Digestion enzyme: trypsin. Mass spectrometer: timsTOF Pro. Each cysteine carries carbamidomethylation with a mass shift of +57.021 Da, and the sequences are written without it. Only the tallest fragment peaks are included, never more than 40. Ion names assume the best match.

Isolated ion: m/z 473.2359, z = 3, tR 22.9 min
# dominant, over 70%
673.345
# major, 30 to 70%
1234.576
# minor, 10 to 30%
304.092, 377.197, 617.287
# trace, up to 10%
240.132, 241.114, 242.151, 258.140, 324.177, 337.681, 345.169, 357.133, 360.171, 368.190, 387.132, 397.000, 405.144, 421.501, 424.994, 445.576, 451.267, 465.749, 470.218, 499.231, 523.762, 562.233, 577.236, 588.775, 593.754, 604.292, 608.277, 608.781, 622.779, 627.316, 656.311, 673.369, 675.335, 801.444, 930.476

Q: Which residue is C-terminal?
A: The residue is arginine (R).

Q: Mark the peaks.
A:
| m/z | ion |
|---|---|
| 377.20 | y3 |
| 673.35 | y6 |
| 801.44 | y7 |
| 930.48 | y8 |
| 465.75 | y8^2 |
| 588.78 | y10^2 |
| 617.29 | y11^2 |
| 242.15 | b3 |
| 360.17 | y3-NH3 |
| 656.31 | y6-NH3 |
| 608.28 | y11-H2O^2 |
| 608.78 | y11-NH3^2 |
| 499.23 | int PAQAM |

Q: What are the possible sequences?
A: AIGMDEKPAQAMR, confident

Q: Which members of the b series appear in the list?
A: b3.

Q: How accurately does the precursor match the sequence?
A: Using the theoretical m/z of 473.2357, one obtains an error of +0.4 ppm.